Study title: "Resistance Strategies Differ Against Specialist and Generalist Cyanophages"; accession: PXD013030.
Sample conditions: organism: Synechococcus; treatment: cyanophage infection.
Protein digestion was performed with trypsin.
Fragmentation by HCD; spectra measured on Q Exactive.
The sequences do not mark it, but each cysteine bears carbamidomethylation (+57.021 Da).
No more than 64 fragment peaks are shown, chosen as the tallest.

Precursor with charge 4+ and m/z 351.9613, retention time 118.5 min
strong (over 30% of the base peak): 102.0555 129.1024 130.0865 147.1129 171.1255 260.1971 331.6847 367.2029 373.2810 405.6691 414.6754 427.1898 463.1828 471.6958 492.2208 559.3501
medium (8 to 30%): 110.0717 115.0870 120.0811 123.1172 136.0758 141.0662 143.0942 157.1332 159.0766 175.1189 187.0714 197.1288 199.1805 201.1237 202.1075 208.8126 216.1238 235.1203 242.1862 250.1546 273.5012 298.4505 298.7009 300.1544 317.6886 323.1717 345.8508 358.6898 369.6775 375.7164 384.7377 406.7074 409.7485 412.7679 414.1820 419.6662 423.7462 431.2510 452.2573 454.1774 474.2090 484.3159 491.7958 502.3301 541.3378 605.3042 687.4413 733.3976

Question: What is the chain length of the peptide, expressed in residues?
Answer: Residue count: 13.

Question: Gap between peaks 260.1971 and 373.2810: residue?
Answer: Between the peaks lies a gap of 113.0839, matching leucine or isoleucine (L/I), for which the residue mass is 113.0841.

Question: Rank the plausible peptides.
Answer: KLPHGEAIGELLK, probability 99%

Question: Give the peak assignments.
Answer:
immonium E: 102.0555
immonium H: 110.0717
y1-H2O: 129.1024
y1-NH3: 130.0865
y1: 147.1129
b2: 242.1862
y2: 260.1971
internal IGE: 300.1544
b6-NH3++: 323.1717
b6++: 331.6847
b7-NH3++: 358.6898
b7++: 367.2029
y3: 373.2810
b8++: 423.7462
b9++: 452.2573
y4-H2O: 484.3159
internal PHGEA: 492.2208
y5-H2O: 541.3378
y5: 559.3501
internal PHGEAI: 605.3042
b7: 733.3976

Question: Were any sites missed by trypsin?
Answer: Yes; the enzyme missed 1, after K1.

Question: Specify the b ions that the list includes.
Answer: b2, b6, b7, b8 and b9.

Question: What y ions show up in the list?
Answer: y1, y2, y3 and y5.

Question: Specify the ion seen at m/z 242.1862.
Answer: Identity of m/z 242.1862: b2 - the first 2 residues (KL), charge 1+.